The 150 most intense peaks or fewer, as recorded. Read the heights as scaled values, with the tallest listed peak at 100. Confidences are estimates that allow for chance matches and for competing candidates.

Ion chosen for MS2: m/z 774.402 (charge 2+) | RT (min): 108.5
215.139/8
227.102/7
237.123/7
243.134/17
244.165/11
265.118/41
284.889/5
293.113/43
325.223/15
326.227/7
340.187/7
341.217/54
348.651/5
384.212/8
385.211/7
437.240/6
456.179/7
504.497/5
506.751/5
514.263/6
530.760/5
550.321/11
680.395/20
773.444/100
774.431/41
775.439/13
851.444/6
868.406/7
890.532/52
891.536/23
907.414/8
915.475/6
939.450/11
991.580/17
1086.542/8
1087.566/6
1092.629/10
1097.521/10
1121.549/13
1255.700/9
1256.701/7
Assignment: YEYTTPLPEIPPK, 99%
Modifications: none
Elemental formula: C74H110N14O22
Theoretical neutral mass: 1546.7919 Da
Share of listed intensity explained: 55%
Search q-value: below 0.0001
From protein: NAD-dependent protein deacylase (cobB, O67919)
Position in protein: 123-135
Neutral mass: 1546.789 Da
Order taken from the database: Y1-E2, P6-L7, P8-I10, P12-K13
Matched peaks: y2 at 244.165, y3 at 341.217, y6 at 680.395, y8 at 890.532, y9 at 991.580, y10 at 1092.629, y11 at 1255.700, b2 at 293.113, b3 at 456.179, b7 at 868.406, a2 at 265.118, internal-EI-CO at 215.139, internal-PE at 227.102, internal-EI at 243.134, internal-LPE at 340.187, internal-PLPE at 437.240, internal-PLPEI at 550.321, y8 13C at 891.536, y11 13C at 1256.701

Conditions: Organism of origin: Aquifex aeolicus. Cells lysed, total soluble and membrane proteins solubilised in 5% SDS, trypsin digested on S-Trap micro columns; nano-LC C18 (EASY-spray) on Q Exactive Plus, top-10 data-dependent acquisition, Proteome Discoverer/Sequest search. Recorded for this sample: strain: VF5; material: cells; medium: SME mineral medium with thiosulfate under H2/CO2; time: late exponential phase; extract: total protein extract (5% SDS), S-Trap digestion. The peptides result from digestion with trypsin. Ion dissociation was performed by HCD.